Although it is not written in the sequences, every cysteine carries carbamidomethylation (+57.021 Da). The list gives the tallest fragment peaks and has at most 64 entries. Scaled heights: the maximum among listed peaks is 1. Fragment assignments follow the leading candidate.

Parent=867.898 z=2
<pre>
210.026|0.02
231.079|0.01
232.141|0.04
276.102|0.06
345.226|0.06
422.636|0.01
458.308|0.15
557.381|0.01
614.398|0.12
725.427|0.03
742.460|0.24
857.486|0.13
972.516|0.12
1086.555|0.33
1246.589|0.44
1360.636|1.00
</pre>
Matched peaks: y_12 1360.636 | y_11 1246.589 | y_10 1086.555 | y_7 742.460 | y_4 458.308 | y_8 857.486 | y_6 614.398 | y_9 972.516 | y_3 345.226 | b_3 276.102 | y_2 232.141 | y_7-NH3 725.427 | y_5 557.381
Best hit: SGMVNCNDDQGVLLGR
Probability correct: 99%
Chemical formula: C68H115N23O26S2 | Explained intensity: 98% | Backbone bonds with an ion: 12 of 15 | Organism: Homo sapiens | Neutral mass: 1733.781 Da | Order not shown by the fragments: S1-M3, G15-R16

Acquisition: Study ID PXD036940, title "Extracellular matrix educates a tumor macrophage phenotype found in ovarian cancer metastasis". Sample: Homo sapiens. Recorded for this sample: clinical group: ovarian cancer metastasis; extract: ECM enrichment, urea solubilization, trypsin digest. The enzyme used for digestion was trypsin. Tandem mass spectra were obtained on Q Exactive.